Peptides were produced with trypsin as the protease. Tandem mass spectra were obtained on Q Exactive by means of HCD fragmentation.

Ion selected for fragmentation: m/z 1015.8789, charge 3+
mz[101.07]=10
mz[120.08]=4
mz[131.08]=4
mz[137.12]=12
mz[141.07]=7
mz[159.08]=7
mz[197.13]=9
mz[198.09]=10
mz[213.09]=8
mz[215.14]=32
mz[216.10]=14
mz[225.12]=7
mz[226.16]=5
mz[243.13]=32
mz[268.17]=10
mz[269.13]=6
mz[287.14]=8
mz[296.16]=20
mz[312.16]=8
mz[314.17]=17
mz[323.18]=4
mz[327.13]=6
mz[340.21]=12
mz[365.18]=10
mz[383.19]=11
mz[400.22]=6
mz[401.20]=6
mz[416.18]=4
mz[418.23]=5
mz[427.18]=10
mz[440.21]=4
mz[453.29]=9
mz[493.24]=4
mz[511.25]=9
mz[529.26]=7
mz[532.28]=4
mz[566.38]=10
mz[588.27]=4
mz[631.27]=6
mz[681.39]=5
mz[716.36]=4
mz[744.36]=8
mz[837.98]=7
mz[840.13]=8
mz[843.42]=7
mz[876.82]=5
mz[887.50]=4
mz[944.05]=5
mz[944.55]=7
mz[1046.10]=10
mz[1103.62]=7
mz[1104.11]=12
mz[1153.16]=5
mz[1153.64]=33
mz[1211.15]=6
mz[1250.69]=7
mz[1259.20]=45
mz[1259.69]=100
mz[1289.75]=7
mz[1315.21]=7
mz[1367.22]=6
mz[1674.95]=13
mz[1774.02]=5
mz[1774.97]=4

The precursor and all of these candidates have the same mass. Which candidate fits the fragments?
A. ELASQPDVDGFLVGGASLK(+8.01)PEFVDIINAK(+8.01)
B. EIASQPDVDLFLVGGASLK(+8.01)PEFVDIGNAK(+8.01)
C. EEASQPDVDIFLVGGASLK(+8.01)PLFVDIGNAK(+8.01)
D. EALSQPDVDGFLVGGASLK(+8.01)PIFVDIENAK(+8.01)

Choose A, ELASQPDVDGFLVGGASLK(+8.01)PEFVDIINAK(+8.01). Totals of matched b and y ions: 20 for A, 11 for B, 4 for C and 16 for D.

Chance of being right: 0.99
Peak annotations:
101.07,imm. Q
120.08,imm. F
131.08,int(AS-28)
137.12,y(1)-18
141.07,int(AS-18)
159.08,int(AS)
198.09,int(SQ-18)
213.09,int(PD)
215.14,a(2)
216.10,int(SQ)
225.12,b(2)-18
226.16,y(2)
243.13,b(2)
269.13,int(ASQ-18)
287.14,int(ASQ)
296.16,b(3)-18
312.16,int(PDV)
314.17,b(3)
323.18,y(3)-17
340.21,y(3)
383.19,b(4)-18
400.22,int(LASQ)
401.20,b(4)
427.18,int(PDVD)
440.21,int(QPDV)
453.29,y(4)
511.25,b(5)-18
529.26,b(5)
566.38,y(5)
588.27,int(PEFVD)
631.27,int(PDVDGF)
681.39,y(6)
837.98,y(16)^2
887.50,y(17)^2
944.05,y(18)^2
944.55,y(18)^2 13C
1046.10,y(20)^2
1103.62,y(21)^2
1104.11,y(21)^2 13C
1153.16,y(22)^2
1153.64,y(10)
1250.69,y(24)-17^2
1259.20,y(24)^2
1289.75,y(11)
1674.95,y(16)
1774.02,y(17)